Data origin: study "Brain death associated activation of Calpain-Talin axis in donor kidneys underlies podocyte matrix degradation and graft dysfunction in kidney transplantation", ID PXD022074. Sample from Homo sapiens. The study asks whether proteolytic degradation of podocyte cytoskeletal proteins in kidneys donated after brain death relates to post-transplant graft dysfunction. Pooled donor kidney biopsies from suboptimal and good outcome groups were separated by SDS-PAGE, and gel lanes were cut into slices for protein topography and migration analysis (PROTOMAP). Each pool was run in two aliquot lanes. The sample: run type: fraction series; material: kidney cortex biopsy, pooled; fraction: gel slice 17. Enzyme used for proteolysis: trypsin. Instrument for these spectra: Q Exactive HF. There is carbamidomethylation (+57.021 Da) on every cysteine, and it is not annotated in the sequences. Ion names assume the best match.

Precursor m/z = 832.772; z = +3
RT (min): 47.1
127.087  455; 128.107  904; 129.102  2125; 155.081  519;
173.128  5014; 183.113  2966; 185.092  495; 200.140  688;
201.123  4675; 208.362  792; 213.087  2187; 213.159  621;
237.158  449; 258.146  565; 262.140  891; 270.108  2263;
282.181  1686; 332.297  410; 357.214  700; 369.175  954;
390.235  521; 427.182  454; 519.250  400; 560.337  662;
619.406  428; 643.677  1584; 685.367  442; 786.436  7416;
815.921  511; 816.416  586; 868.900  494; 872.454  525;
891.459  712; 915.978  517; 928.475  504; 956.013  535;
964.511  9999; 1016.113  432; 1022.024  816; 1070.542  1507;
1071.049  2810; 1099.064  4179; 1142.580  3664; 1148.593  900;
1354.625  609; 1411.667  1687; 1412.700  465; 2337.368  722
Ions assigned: [(127.087, "GP-CO internal"), (129.102, "y1-H2O"), (155.081, "GP internal"), (173.128, "a2"), (183.113, "b2-H2O"), (185.092, "PS internal"), (200.140, "AK internal"), (201.123, "b2"), (213.087, "PD internal"), (213.159, "LV internal"), (258.146, "TVG internal"), (262.140, "y2"), (270.108, "GPD internal"), (282.181, "b3-H2O"), (357.214, "b4"), (369.175, "VGPD internal"), (390.235, "y3"), (427.182, "PDVD internal"), (560.337, "y5"), (786.436, "y7"), (815.921, "y14++"), (816.416, "y14++ M+1"), (915.978, "y16++"), (964.511, "y17++"), (1022.024, "y18++"), (1070.542, "y19++"), (1071.049, "y19++ M+1"), (1099.064, "y20++"), (1148.593, "y21++")]
Peptide candidates:
  VTVGPDPSLVYRPDVDPEVAKDK (confidence 99%)
Modified residues: none | Formula: C111H178N28O37 | Intensity explained: 79% | Bonds covered: 11 of 22 | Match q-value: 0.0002 | Organism: Homo sapiens | Order not fixed by the main ion series: V1-T2, S8-L9, V10-D16, P17-E18, V19-A20, D22-K23